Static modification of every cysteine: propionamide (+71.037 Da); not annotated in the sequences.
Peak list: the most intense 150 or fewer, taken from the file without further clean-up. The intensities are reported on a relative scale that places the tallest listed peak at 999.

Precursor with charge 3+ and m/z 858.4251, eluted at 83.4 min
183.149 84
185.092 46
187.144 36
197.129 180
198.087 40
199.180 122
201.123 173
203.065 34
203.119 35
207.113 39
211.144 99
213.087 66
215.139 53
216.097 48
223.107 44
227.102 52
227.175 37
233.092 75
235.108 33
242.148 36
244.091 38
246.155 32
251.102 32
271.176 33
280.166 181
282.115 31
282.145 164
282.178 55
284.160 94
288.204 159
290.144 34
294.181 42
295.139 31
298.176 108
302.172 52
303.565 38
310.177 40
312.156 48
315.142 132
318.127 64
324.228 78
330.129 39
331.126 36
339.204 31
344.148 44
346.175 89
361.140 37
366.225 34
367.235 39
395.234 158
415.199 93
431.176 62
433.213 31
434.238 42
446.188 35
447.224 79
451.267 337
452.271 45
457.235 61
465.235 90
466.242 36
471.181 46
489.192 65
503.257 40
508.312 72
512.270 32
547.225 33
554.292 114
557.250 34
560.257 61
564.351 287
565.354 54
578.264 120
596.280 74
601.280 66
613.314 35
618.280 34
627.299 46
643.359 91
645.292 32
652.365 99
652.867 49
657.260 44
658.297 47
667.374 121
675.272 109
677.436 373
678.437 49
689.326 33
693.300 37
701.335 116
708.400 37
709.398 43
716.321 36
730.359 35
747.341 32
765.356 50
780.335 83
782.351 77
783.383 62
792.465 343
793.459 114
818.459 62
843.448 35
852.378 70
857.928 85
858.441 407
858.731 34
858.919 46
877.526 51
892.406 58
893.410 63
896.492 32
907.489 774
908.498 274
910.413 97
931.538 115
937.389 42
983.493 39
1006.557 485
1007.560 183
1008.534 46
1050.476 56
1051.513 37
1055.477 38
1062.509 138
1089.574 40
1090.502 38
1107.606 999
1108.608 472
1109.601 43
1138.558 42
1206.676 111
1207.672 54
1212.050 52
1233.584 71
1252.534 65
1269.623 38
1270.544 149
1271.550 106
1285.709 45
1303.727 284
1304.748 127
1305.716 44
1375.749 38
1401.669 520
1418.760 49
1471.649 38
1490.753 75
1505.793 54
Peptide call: YSLTMWQSASDPVTVDDLLYIR (99%)
Calculated monoisotopic mass: 2572.2519 Da; Precursor error: +0.6 ppm; Protein: Protein FAM151A (FAM151A, F1N3E9); Protein's organism: Bos taurus; Residues the ladder does not order: Y1-S2, L3-T4, S8-A9, I21-R22
Matched peaks:
185.092 → int DP-CO
187.144 → int LT-CO
197.129 → int PV
198.087 → int QS-H2O
199.180 → int LL-CO
201.123 → int SL
203.065 → int SD
213.087 → int DP
215.139 → int LT
216.097 → int QS
223.107 → a2
227.175 → int LL
233.092 → b2-H2O
251.102 → b2
271.176 → y2-NH3
280.166 → int PVT-H2O
284.160 → int SLT-H2O
288.204 → y2
298.176 → int PVT
302.172 → int SLT
312.156 → int DPV
318.127 → int MW
330.129 → int VDD
344.148 → int DDL
346.175 → b3-H2O
431.176 → int TVDD
433.213 → int SLTM
434.238 → y3-NH3
446.188 → int MWQ
447.224 → b4-H2O
451.267 → y3
452.271 → y3 isotope
465.235 → b4
466.242 → b4 isotope
512.270 → int PVTVD
564.351 → y4
565.354 → y4 isotope
578.264 → b5-H2O
596.280 → b5
627.299 → int PVTVDD
643.359 → y11-H2O 2+
652.365 → y11 2+
652.867 → y11 2+ isotope
677.436 → y5
678.437 → y5 isotope
782.351 → b6
792.465 → y6
892.406 → b7-H2O
893.410 → b7-H2O isotope
907.489 → y7
908.498 → y7 isotope
910.413 → b7
1006.557 → y8
1007.560 → y8 isotope
1050.476 → b9-H2O
1107.606 → y9
1108.608 → y9 isotope
1206.676 → y10
1207.672 → y10 isotope
1252.534 → b11-H2O
1270.544 → b11
1271.550 → b11 isotope
1285.709 → y11-H2O
1303.727 → y11
1418.760 → y12
1505.793 → y13

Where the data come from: This sample is of Bos taurus origin. Kidney cortex and medulla powder was lysed, separated by SDS-PAGE, and each lane cut into 10 slices for in-gel trypsin digestion. Peptides were run on EASY-nLC 1200 C18 nanoLC with a Q Exactive HF Orbitrap; slice data merged per animal. Recorded for this sample: strain: German Holstein; material: kidney cortex and medulla; medium: total mixed ration, 15% crude protein. Enzyme used for proteolysis: trypsin. These spectra were measured on Q Exactive HF.